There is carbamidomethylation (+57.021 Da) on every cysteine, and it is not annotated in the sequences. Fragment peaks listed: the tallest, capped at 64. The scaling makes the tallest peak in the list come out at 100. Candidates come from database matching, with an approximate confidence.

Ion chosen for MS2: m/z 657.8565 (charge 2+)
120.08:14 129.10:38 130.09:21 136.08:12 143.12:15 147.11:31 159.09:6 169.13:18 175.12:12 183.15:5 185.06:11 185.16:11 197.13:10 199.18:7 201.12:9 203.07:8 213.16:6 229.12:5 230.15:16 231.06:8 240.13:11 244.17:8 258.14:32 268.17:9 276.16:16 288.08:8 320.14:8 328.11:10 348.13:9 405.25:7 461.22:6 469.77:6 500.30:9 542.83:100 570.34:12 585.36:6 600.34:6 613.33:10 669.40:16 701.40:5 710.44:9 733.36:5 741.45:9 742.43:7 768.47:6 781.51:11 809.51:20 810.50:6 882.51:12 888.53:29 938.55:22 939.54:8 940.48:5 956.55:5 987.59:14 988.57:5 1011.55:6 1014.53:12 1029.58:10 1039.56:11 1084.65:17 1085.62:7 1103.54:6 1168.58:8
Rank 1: DDPVFRPLVEK - very high, 99%
Mods: none | Formula: C60H95N15O18 | Monoisotopic mass: 1313.6980 Da | Mass error: +0.4 ppm | Share of listed intensity explained: 55% | Precursor neutral mass: 1313.698 Da | Order not shown by the fragments: F5-R6, P7-L8
Annotated peaks:
542.83,y9^2
129.10,y1-18
258.14,y2-18
147.11,y1
888.53,y7
130.09,y1-17
169.13,internal PV-28
1084.65,y9
276.16,y2
120.08,Imm-F
987.59,y8
185.16,internal LV-28
1039.56,b9
328.11,b3
197.13,internal PV
201.12,internal VE-28
710.44,internal PVFRPL
1168.58,b10
231.06,b2
203.07,a2
585.36,y5
213.16,internal LV
600.34,y10^2
229.12,internal VE
940.48,b8

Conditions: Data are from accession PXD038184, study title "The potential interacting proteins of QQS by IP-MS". Species sampled: Arabidopsis thaliana. Recorded for this sample: material: anthers; time: flower stage 12-15; extract: immunoprecipitate. enzyme=trypsin. Spectra from LTQ, fragmentation method HCD.